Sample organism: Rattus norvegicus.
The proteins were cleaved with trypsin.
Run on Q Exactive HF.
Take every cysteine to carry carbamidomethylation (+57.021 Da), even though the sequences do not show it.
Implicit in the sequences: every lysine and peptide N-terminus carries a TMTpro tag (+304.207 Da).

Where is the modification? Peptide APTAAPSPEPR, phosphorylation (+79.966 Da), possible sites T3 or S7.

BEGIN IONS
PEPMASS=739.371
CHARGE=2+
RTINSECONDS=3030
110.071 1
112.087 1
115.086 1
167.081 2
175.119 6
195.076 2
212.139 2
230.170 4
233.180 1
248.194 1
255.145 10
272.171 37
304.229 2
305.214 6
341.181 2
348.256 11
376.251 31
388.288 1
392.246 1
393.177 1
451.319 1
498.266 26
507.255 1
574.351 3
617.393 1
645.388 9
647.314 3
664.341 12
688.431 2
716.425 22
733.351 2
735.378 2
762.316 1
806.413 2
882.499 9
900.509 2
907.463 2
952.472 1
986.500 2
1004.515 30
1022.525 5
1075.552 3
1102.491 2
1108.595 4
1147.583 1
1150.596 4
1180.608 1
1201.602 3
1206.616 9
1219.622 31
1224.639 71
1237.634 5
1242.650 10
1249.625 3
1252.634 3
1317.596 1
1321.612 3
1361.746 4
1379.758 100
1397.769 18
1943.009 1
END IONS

The assignment to S7 agrees with b3 at 574.351, b4 at 645.388 and b5 at 716.425, while the assignment to T3 does not. The modified site is S7, giving APTAAPS[Phospho]PEPR.

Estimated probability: 99%
Identified fragments:
* 272.171 = y2
* 376.251 = b1
* 1004.515 = y10-H3PO4
* 498.266 = y4
* 716.425 = b5
* 664.341 = y6-H3PO4
* 348.256 = a1
* 255.145 = y2-NH3
* 645.388 = b4
* 882.499 = b7-H3PO4
* 305.214 = cleaved tag
* 175.119 = y1
* 1108.595 = b9-H3PO4
* 574.351 = b3
* 806.413 = y8-H3PO4
* 688.431 = a5
* 735.378 = y7-H3PO4
* 1102.491 = y10
* 341.181 = internal PTAA
* 907.463 = y9-H3PO4
* 617.393 = a4
* 762.316 = y6
* 112.087 = Imm-R-NH3